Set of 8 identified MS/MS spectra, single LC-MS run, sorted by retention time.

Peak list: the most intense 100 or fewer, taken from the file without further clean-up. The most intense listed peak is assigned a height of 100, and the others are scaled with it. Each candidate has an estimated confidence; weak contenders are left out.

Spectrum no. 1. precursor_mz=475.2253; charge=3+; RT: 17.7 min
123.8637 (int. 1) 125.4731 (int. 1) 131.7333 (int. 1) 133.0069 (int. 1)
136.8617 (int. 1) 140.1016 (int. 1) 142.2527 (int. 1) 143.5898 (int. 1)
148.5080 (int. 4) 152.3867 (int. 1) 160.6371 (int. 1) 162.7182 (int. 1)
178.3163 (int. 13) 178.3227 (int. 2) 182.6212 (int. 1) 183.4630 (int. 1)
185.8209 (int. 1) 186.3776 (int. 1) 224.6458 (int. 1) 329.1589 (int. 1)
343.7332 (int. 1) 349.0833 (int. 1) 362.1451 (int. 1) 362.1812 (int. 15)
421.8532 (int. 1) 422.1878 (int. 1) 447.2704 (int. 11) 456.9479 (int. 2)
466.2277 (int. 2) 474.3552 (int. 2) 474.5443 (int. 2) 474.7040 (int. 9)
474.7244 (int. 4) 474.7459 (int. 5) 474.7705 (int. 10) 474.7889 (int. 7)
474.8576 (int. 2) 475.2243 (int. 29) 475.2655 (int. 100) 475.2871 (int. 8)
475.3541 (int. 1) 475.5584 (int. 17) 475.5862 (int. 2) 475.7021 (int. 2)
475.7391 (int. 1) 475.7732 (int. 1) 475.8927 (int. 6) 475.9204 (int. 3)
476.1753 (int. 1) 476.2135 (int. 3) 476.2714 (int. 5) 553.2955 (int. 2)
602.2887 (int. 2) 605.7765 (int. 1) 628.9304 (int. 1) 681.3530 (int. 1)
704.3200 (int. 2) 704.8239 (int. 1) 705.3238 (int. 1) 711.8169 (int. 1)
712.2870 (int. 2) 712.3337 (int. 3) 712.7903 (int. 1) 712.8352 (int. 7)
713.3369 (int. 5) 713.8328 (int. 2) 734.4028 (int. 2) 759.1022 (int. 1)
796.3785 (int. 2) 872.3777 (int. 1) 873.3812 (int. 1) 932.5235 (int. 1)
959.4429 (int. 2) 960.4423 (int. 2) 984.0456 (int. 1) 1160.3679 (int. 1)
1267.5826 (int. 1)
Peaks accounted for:
602.2887  y9(2+)
553.2955  z4
681.3530  z5
796.3785  z6
959.4429  z7
466.2277  c4
872.3777  c7
475.2243  p(3+)
712.3337  p(2+)
873.3812  c7 M+1
960.4423  z7 M+1
Proposed sequence: GYLDYDQKHER [probable, 90%]
Chemical formula: C62H90N18O21
Bonds covered: 5 of 10

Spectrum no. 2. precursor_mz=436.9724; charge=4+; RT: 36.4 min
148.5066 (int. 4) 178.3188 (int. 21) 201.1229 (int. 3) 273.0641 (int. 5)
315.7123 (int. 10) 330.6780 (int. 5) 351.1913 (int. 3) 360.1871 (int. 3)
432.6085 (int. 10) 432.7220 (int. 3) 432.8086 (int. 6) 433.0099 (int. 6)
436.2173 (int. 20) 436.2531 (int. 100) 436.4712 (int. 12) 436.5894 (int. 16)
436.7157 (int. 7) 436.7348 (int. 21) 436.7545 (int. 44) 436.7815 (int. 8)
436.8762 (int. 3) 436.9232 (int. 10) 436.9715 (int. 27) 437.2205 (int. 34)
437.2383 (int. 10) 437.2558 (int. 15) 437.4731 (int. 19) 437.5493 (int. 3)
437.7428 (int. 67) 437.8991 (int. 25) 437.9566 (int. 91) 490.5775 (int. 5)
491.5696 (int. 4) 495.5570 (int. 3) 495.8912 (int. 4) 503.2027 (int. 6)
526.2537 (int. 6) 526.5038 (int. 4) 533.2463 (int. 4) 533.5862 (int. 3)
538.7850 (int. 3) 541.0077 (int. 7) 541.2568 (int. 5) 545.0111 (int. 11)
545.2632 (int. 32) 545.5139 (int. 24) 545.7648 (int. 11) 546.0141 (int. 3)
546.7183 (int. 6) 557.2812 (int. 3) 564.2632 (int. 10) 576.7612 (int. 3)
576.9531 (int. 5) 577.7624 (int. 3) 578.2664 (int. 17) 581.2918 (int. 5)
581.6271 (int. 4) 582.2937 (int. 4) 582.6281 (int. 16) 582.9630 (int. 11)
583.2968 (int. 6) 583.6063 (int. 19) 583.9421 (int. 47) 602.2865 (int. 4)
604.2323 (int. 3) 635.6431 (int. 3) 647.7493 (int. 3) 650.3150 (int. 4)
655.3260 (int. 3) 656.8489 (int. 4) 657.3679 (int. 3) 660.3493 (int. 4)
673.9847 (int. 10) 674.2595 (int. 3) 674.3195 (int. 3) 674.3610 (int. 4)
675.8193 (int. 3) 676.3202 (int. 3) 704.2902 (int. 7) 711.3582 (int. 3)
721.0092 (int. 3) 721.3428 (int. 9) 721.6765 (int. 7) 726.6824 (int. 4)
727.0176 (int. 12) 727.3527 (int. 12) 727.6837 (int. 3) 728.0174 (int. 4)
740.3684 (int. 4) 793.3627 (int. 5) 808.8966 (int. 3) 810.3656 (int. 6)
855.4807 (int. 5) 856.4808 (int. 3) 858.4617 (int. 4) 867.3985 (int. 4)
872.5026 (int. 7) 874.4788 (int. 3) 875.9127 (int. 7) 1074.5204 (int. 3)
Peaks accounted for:
1074.5204  c9
602.2865  c10(2+)
675.8193  c11(2+)
436.9715  p(4+)
582.2937  p(3+)
437.2205  p(4+) M+1
437.4731  p(4+) M+2
676.3202  c11(2+) M+1
Proposed sequence: YLEANHTLDEFKHK [probable, 90%]
Chemical formula: C79H117N21O24
Bonds covered: 3 of 13

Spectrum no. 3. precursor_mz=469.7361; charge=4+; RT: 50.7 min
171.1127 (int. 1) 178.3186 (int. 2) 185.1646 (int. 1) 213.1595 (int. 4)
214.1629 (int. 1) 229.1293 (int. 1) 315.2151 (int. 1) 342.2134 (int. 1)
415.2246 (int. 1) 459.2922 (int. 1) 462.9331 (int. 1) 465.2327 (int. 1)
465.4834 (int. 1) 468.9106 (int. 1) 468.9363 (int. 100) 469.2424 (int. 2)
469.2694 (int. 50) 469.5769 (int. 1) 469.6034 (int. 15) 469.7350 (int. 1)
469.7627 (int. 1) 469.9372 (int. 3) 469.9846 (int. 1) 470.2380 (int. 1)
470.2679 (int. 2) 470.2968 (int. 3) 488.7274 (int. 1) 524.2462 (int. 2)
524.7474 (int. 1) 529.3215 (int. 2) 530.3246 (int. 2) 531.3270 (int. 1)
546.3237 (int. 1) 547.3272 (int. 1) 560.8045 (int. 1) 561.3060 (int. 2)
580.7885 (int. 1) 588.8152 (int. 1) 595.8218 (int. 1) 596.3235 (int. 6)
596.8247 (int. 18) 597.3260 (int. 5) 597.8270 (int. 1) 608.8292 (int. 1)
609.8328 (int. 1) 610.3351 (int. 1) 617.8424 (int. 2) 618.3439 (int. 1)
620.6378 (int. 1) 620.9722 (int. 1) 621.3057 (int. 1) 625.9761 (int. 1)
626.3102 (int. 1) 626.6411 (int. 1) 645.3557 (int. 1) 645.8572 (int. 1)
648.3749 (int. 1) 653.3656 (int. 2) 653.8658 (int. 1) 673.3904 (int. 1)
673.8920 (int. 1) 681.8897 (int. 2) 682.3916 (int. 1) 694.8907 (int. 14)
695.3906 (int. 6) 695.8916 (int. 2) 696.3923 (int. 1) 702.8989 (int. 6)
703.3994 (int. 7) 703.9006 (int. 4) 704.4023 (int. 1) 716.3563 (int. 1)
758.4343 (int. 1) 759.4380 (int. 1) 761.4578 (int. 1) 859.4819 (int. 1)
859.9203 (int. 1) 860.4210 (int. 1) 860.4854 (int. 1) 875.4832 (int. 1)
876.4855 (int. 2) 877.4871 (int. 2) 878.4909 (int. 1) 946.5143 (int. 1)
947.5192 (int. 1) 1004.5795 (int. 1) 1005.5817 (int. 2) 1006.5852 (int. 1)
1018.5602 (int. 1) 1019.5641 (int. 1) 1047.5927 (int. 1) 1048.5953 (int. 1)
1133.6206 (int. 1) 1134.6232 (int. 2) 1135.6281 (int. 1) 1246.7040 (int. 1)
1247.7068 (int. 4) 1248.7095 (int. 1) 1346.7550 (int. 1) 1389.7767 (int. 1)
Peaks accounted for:
488.7274  y8(2+)
524.2462  y9(2+)
580.7885  y10(2+)
716.3563  b6
415.2246  b7(2+)
1018.5602  c9
859.9203  c15(2+)
465.2327  p-H2O(4+)
465.4834  p-NH3(4+)
469.7350  p(4+)
625.9761  p(3+)
469.9846  p(4+) M+1
470.2380  p(4+) M+2
524.7474  y9(2+) M+1
626.3102  p(3+) M+1
626.6411  p(3+) M+2
860.4210  c15(2+) M+1
1019.5641  c9 M+1
Proposed sequence: TRTDELLATGETHEFR [probable, 90%]
Chemical formula: C79H126N24O29
Bonds covered: 5 of 15

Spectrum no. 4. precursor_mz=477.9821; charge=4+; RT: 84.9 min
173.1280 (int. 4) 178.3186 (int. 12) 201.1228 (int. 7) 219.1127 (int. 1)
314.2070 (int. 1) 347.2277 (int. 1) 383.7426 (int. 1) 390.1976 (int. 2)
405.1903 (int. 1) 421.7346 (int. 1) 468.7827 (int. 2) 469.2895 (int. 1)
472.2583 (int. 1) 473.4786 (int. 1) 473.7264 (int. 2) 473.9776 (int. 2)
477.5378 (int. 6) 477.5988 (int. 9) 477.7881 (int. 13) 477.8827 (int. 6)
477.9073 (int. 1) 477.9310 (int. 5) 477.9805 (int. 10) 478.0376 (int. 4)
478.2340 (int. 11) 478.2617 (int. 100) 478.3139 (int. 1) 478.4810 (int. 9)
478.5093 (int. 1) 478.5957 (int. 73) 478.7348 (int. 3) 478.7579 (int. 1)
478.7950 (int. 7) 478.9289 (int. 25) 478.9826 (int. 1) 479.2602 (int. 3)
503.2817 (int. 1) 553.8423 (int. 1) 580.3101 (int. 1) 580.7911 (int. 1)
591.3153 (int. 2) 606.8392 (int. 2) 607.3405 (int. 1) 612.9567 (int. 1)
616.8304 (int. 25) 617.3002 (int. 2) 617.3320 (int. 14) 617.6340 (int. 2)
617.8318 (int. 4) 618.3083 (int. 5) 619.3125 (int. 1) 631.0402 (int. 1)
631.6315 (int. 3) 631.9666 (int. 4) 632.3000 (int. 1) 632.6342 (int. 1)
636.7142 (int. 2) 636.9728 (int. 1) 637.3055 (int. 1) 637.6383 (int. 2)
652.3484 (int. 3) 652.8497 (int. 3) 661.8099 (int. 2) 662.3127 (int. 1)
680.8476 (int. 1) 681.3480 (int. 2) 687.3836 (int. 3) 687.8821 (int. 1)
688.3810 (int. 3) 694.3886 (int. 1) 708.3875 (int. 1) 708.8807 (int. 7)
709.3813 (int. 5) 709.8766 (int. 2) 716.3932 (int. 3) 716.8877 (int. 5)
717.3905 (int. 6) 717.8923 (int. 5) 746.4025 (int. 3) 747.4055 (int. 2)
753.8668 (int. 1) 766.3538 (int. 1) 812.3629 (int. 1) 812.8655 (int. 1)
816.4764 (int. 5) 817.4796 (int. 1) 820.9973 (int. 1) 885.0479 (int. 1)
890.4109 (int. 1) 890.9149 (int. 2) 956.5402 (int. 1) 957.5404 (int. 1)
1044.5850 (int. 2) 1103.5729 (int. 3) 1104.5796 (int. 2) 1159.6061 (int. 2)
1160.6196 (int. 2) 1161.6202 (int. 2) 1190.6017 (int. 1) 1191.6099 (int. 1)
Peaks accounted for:
580.7911  y9(2+)
405.1903  c3
766.3538  c6
661.8099  c11(2+)
812.3629  c13(2+)
890.4109  c14(2+)
472.2583  y3-NH3
473.4786  p-H2O(4+)
473.7264  p-NH3(4+)
477.9805  p(4+)
636.9728  p(3+)
473.9776  p-NH3(4+) M+1
478.2340  p(4+) M+1
478.4810  p(4+) M+2
478.7348  p(4+) M+3
637.3055  p(3+) M+1
637.6383  p(3+) M+2
662.3127  c11(2+) M+1
812.8655  c13(2+) M+1
890.9149  c14(2+) M+1
Proposed sequence: QMQDVFDGLDRDWRK [probable, 90%]
Chemical formula: C82H125N25O26S
Bonds covered: 5 of 14

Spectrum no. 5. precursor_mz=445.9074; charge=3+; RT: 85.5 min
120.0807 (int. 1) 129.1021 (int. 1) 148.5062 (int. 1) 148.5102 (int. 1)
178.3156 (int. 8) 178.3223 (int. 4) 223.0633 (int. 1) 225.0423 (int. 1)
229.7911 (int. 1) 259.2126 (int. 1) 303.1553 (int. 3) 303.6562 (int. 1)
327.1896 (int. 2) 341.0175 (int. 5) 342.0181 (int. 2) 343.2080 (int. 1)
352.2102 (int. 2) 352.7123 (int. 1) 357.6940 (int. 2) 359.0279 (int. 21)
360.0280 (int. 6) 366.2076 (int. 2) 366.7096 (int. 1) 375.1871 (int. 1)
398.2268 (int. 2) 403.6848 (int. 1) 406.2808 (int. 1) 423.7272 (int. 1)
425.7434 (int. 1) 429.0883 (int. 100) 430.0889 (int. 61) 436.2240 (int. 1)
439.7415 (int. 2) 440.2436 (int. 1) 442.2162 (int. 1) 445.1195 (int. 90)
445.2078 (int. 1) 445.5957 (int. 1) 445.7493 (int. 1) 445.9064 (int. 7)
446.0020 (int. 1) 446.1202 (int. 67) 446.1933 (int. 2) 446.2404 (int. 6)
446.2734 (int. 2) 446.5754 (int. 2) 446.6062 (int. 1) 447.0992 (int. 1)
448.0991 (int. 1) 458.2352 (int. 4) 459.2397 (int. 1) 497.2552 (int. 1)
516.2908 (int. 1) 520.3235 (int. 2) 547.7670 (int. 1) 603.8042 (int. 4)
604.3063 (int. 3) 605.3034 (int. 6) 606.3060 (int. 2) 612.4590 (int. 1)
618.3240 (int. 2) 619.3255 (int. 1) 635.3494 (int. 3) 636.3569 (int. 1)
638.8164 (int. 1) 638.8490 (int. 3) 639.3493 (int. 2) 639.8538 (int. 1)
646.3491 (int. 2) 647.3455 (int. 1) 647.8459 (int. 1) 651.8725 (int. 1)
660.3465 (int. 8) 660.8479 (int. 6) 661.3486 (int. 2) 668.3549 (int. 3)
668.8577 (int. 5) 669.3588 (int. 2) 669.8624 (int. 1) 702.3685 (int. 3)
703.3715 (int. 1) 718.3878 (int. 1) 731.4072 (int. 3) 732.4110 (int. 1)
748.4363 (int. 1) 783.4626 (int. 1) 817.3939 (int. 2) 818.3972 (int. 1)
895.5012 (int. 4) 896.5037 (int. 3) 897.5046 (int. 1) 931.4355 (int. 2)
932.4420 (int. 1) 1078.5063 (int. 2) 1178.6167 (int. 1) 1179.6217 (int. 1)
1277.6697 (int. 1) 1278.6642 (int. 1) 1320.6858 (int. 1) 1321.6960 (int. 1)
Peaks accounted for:
343.2080  y3
458.2352  y4
605.3034  y5
303.1553  y5(2+)
718.3878  y6
547.7670  y9(2+)
327.1896  z3
442.2162  z4
702.3685  z6
817.3939  z7
931.4355  z8
1078.5063  z9
603.8042  z10(2+)
618.3240  b5
731.4072  b6
366.2076  b6(2+)
439.7415  b7(2+)
497.2552  b8(2+)
259.2126  c2
406.2808  c3
520.3235  c4
635.3494  c5
748.4363  c6
895.5012  c7
1178.6167  c10
703.3715  z6+H
932.4420  z8+H
357.6940  b6-NH3(2+)
445.9064  p(3+)
668.3549  p(2+)
120.0807  immonium F
303.6562  y5(2+) M+1
366.7096  b6(2+) M+1
440.2436  b7(2+) M+1
459.2397  y4 M+1
604.3063  z10(2+) M+1
606.3060  y5 M+1
619.3255  b5 M+1
636.3569  c5 M+1
668.8577  p(2+) M+1
669.3588  p(2+) M+2
669.8624  p(2+) M+3
732.4110  b6 M+1
818.3972  z7 M+1
896.5037  c7 M+1
897.5046  c7 M+2
1179.6217  c10 M+1
Proposed sequence: LKFNDLFDAPR [confident, 99%]
Chemical formula: C62H94N16O17
Bonds covered: 9 of 10

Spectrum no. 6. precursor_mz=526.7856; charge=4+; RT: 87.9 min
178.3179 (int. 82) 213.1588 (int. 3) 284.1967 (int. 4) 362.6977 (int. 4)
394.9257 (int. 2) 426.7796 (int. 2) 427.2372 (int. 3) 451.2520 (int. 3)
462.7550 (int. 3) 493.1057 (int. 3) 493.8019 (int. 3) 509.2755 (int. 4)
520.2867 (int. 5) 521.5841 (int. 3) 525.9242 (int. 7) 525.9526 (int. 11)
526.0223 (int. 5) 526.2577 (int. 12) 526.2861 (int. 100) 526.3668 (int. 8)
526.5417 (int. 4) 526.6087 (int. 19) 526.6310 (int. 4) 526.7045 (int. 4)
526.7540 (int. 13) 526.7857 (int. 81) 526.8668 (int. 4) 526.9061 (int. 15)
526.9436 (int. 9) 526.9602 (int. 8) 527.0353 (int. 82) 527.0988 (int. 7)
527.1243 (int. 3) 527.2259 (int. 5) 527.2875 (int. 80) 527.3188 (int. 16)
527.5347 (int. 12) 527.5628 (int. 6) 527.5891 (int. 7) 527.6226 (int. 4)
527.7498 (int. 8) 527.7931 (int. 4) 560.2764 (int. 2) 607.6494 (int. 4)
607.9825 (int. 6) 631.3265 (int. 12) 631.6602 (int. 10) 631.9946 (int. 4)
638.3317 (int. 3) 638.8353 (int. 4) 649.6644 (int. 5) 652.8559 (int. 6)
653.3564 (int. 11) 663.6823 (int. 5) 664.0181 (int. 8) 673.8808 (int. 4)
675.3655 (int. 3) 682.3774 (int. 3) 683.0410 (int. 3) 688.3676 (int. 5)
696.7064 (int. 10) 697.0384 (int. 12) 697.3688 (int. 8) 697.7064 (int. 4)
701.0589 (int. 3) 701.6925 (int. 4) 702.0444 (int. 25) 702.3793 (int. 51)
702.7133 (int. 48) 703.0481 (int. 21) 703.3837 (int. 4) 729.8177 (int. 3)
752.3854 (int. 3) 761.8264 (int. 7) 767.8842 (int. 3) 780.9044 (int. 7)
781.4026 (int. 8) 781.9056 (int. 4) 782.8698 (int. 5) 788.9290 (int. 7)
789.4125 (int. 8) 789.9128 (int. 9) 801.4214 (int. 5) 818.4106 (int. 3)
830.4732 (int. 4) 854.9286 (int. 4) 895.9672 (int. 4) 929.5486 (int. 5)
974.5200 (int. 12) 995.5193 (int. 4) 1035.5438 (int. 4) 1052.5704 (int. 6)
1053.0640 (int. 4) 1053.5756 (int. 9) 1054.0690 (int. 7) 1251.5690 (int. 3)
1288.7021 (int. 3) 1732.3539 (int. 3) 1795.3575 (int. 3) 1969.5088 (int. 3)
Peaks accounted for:
607.6494  y16(3+)
631.3265  y17(3+)
801.4214  z7
638.3317  z11(2+)
752.3854  z13(2+)
663.6823  z18(3+)
213.1588  b2
284.1967  b3
830.4732  c8
929.5486  c9
652.8559  c12(2+)
767.8842  c14(2+)
818.4106  c15(2+)
526.7857  p(4+)
702.0444  p(3+)
607.9825  y16(3+) M+1
631.6602  y17(3+) M+1
631.9946  y17(3+) M+2
638.8353  z11(2+) M+1
664.0181  z18(3+) M+1
702.3793  p(3+) M+1
702.7133  p(3+) M+2
703.0481  p(3+) M+3
Proposed sequence: VLAPGFIDVHTHDDTVVIR [confident, 99%]
Chemical formula: C95H150N26O28
Bonds covered: 9 of 18

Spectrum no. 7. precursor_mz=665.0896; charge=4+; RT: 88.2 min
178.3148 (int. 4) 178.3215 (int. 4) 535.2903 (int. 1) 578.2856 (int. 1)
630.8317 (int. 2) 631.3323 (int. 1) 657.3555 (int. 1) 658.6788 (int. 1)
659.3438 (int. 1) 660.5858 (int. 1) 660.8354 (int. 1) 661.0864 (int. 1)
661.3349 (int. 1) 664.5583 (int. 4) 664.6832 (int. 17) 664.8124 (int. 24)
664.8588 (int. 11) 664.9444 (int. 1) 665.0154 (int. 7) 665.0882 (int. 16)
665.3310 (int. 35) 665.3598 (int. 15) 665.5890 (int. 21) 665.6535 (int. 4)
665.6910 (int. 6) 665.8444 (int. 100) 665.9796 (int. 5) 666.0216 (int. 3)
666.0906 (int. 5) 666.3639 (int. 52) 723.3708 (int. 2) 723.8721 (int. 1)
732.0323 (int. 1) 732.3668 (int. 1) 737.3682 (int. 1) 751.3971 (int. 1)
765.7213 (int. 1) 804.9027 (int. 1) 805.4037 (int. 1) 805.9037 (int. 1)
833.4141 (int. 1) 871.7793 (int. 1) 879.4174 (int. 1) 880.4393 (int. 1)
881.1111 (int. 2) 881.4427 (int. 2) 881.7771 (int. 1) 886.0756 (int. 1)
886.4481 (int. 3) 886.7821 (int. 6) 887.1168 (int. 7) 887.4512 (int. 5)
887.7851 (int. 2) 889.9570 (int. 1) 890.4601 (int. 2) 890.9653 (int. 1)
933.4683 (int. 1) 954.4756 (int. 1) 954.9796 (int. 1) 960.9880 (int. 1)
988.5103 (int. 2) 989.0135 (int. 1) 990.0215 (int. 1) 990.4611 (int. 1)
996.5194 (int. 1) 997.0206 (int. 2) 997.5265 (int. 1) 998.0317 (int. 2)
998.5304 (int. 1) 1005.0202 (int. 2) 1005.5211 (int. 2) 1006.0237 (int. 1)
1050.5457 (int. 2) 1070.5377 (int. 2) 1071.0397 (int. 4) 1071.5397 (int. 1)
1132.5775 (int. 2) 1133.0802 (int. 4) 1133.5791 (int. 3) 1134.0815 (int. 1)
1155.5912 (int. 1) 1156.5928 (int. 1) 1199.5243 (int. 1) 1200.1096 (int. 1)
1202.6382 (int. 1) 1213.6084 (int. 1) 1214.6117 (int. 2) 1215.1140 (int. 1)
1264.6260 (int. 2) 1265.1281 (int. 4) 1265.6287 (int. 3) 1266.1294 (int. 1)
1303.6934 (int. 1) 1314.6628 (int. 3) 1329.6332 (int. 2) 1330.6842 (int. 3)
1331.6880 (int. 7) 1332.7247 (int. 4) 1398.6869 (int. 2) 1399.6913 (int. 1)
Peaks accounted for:
535.2903  y5
737.3682  y7
630.8317  z13(2+)
723.3708  z15(2+)
804.9027  z16(2+)
833.4141  z17(2+)
889.9570  z18(2+)
954.4756  z19(2+)
960.9880  b18(2+)
732.0323  b21(3+)
751.3971  c6
1050.5457  c9
1213.6084  c10
1398.6869  c12
890.4601  c16(2+)
1005.0202  c19(2+)
1070.5377  c20(2+)
1155.5912  c22(2+)
1264.6260  c24(2+)
660.5858  p-H2O(4+)
660.8354  p-NH3(4+)
665.0882  p(4+)
886.4481  p(3+)
631.3323  z13(2+) M+1
661.0864  p-NH3(4+) M+1
661.3349  p-NH3(4+) M+2
723.8721  z15(2+) M+1
732.3668  b21(3+) M+1
805.4037  z16(2+) M+1
805.9037  z16(2+) M+2
886.7821  p(3+) M+1
887.1168  p(3+) M+2
887.4512  p(3+) M+3
890.9653  c16(2+) M+1
954.9796  z19(2+) M+1
1005.5211  c19(2+) M+1
1006.0237  c19(2+) M+2
1071.0397  c20(2+) M+1
1071.5397  c20(2+) M+2
1214.6117  c10 M+1
1265.1281  c24(2+) M+1
1265.6287  c24(2+) M+2
1266.1294  c24(2+) M+3
1399.6913  c12 M+1
Proposed sequence: VDYKIDEIGYQGKPVGSAAMAVSMK [confident, 99%]
Chemical formula: C117H189N29O37S2
Bonds covered: 13 of 24

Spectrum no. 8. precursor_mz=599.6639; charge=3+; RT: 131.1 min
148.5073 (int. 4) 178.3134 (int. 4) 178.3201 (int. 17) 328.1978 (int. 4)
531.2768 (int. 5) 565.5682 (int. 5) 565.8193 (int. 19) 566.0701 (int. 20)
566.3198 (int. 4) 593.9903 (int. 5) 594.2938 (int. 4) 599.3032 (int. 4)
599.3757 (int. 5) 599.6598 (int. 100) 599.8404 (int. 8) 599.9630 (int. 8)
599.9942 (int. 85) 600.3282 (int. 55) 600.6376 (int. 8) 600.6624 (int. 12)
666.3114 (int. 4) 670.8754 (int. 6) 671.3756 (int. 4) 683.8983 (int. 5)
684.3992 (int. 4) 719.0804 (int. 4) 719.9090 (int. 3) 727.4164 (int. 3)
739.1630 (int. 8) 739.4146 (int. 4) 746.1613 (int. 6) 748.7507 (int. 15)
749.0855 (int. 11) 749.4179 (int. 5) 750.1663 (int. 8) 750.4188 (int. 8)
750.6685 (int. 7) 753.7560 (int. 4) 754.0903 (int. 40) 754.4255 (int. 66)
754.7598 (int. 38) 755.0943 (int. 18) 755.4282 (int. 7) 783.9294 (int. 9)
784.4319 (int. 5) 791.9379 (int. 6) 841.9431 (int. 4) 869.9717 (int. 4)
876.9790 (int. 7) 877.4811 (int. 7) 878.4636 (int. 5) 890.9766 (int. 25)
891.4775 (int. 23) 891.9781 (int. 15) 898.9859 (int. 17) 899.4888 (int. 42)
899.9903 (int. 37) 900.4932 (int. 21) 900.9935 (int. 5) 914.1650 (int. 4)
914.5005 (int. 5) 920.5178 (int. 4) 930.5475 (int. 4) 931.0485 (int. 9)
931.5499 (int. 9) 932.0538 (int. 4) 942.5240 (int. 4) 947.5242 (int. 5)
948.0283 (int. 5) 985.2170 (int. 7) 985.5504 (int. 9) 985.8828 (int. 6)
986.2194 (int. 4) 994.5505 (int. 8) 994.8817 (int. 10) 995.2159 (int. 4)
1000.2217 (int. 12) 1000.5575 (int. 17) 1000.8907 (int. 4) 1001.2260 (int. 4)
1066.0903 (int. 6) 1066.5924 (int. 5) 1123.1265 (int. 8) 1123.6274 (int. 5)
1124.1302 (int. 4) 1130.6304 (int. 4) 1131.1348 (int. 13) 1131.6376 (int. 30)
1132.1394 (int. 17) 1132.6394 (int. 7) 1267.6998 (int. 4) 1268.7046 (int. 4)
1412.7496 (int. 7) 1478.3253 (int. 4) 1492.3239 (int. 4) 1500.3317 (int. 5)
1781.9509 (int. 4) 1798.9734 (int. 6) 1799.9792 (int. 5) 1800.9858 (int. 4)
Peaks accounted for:
670.8754  y12(2+)
727.4164  y13(2+)
791.9379  y14(2+)
920.5178  z8
1267.6998  z11
783.9294  z14(2+)
531.2768  c5
1412.7496  c13
1268.7046  z11+H
599.6598  p(3+)
898.9859  p(2+)
599.9942  p(3+) M+1
600.3282  p(3+) M+2
600.6624  p(3+) M+3
671.3756  y12(2+) M+1
784.4319  z14(2+) M+1
Proposed sequence: VDEIGTVFANLVHQVR [probable, 90%]
Chemical formula: C80H129N23O24
Bonds covered: 6 of 15

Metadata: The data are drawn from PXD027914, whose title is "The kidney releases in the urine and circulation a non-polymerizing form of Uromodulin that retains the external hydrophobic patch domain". Recorded for this sample: organism: Homo sapiens; method: Orbitrap Fusion Lumos, trypsin digest, EThcD. Digested with trypsin. Precursors were fragmented using EThcD.